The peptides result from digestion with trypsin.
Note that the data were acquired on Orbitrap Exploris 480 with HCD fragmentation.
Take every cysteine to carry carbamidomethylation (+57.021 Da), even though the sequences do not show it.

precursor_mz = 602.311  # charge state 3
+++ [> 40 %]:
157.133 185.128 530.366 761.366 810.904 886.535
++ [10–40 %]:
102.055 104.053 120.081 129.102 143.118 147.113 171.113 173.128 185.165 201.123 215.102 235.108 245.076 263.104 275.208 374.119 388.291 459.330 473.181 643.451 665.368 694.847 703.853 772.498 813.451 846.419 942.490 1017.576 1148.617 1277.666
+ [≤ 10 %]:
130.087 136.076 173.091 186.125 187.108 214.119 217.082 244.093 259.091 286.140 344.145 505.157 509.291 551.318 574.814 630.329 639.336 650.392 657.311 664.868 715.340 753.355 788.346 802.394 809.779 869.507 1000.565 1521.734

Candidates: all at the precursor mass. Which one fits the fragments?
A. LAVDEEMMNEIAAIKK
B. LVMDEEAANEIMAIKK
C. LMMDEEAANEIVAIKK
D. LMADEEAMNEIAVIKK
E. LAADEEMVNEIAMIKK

A, sequence LAVDEEMMNEIAAIKK.

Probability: 99%
Fragment assignments: 185.128 is b2 | 157.133 is a2 | 810.904 is y14^2+ | 761.366 is y13^2+ | 886.535 is y8 | 530.366 is y5 | 1017.576 is y9 | 129.102 is y1-18 | 275.208 is y2 | 104.053 is Imm-M | 846.419 is y15^2+ | 374.119 is internal-DEE | 1148.617 is y10 | 147.113 is y1 | 643.451 is y6 | 143.118 is internal-AV-28 | 245.076 is internal-DE | 772.498 is y7 | 102.055 is Imm-E | 703.853 is y12^2+ | 459.330 is y4 | 215.102 is internal-VD | 171.113 is internal-AV | 1277.666 is y11 | 694.847 is y12-18^2+ | 388.291 is y3 | 639.336 is y11^2+ | 130.087 is y1-17 | 344.145 is internal-VDE | 657.311 is b6 | 505.157 is internal-DEEM | 187.108 is internal-VD-28 | 286.140 is internal-AVD | 788.346 is b7 | 259.091 is internal-EE | 869.507 is y8-17 | 574.814 is y10^2+ | 630.329 is y11-18^2+ | 244.093 is internal-NE | 802.394 is y14-17^2+ | 217.082 is internal-DE-28 | 509.291 is y9^2+ | 1521.734 is y13
Likely interfering peptide: DFEYVQYLK [z=2] - 263.104 is b2 | 551.318 is y4 | 650.392 is y5 | 813.451 is y6 | 942.490 is y7